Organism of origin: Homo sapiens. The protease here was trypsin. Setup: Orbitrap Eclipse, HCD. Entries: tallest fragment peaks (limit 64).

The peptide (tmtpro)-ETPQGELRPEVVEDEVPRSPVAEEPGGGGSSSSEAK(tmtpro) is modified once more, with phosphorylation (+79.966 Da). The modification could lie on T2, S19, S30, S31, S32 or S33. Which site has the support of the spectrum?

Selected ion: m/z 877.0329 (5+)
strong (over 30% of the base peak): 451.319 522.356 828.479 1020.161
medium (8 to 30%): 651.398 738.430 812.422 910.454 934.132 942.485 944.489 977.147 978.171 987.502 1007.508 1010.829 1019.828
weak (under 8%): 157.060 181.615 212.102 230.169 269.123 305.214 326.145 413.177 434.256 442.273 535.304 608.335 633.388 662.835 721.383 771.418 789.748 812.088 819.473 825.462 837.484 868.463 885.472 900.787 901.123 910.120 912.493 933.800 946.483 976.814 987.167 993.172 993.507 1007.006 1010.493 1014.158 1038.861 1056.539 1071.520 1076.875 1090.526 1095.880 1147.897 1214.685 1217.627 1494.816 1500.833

Ion evidence (y12^2 at 662.835, b21^3 at 910.120 and b24^3 at 1019.828) fits S19, not S30. S19 fits y12^2 at 662.835, b21^3 at 910.120 and b24^3 at 1019.828; the alternative, S31, fails to. The fragment evidence, y12^2 at 662.835, y5 at 825.462 and b24^3 at 1019.828, agrees with S19 but not with S32. Assigned site S19: (tmtpro)-ETPQGELRPEVVEDEVPRS(ph)PVAEEPGGGGSSSSEAK(tmtpro).

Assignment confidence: fairly confident
Peaks accounted for: 1020.161 = b24^3 M+1; 522.356 = y2; 451.319 = y1; 1019.828 = b24^3; 977.147 = b23^3 M+1; 738.430 = y4; 651.398 = y3; 942.485 = b14^2; 1007.508 = b15^2 M+1; 910.454 = b21^3 M+1; 934.132 = b22^3 M+1; 1007.006 = b15^2; 1056.539 = y8; 825.462 = y5; 662.835 = y12^2; 535.304 = b2; 946.483 = b6; 910.120 = b21^3; 976.814 = b23^3; 434.256 = b1; 269.123 = int PGGG; 1217.627 = b19-H3PO4^2; 912.493 = y6; 326.145 = int PGGGG; 608.335 = b8^2; 413.177 = int PGGGGS; 933.800 = b22^3; 212.102 = int PGG; 721.383 = b10^2; 305.214 = intact tag; 633.388 = y3-H2O